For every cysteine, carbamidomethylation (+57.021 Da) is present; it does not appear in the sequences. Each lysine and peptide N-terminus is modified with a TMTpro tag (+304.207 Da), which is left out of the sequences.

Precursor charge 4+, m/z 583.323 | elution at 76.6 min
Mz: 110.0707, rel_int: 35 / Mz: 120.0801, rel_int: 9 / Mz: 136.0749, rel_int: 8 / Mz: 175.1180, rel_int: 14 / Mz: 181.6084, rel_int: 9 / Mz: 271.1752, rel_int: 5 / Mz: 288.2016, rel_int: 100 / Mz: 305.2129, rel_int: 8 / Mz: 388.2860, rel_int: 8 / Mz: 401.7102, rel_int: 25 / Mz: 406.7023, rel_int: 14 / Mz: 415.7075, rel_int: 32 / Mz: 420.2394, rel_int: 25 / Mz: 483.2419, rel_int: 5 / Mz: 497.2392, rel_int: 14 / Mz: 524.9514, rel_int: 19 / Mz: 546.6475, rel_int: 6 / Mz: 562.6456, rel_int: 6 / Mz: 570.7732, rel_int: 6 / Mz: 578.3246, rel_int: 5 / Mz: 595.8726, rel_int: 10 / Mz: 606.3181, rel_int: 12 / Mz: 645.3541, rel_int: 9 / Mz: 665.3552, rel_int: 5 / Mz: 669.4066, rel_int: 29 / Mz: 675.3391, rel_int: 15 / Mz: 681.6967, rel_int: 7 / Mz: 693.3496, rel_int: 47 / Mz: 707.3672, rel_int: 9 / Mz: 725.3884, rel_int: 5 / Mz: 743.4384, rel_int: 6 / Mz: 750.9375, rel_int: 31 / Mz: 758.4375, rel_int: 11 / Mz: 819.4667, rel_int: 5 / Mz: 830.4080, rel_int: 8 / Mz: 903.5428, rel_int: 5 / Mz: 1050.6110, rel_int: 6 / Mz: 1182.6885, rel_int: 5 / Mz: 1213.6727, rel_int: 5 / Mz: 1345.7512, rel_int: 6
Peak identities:
* 175.1180 = y1+ +R
* 288.2016 = y2+ +L
* 645.3541 = y5+ +IED
* 758.4375 = y6+ +I
* 595.8726 = y7++ +K
* 669.4066 = y8++ +F
* 750.9375 = y9++ +Y
* 819.4667 = y10++ +H
* 546.6475 = y10+++
* 420.2394 = b1+ +D
* 606.3181 = b2+ +W
* 693.3496 = b3+ +S
* 830.4080 = b4+ +H
* 415.7075 = b4++
* 497.2392 = b5++ +Y
* 570.7732 = b6++ +F
* 524.9514 = b7+++ +K
* 562.6456 = b8+++ +I
* 681.6967 = b11+++ +IED
* 271.1752 = y2-NH3+
* 675.3391 = b3-H2O+
* 406.7023 = b4-H2O++
* 578.3246 = a2+
* 665.3552 = a3+
* 743.4384 = int YFK
* 110.0707 = Imm-H
* 120.0801 = Imm-F
* 136.0749 = Imm-Y
* 305.2129 = whole tag
First choice: DWSHYFKIIEDLR
Certainty: 0.99
Alternatives: none found
Chemical formula: C97[13C]14H166N22[15N]4O28 | Matched intensity: 85% | Bonds covered: 10 of 12 | Source protein: Keratin, type I cytoskeletal 18 (KRT18, P05783) | Protein positions: 125-137 | Species: Homo sapiens | Measured neutral mass: 2329.263 Da

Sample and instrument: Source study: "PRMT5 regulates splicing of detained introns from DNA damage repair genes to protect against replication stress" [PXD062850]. The biological source of the sample is Homo sapiens. Conditions of this sample: material: Merkel cell carcinoma cells. Digestion: trypsin. Mass spectrometer: Orbitrap Eclipse. Fragmentation method: HCD.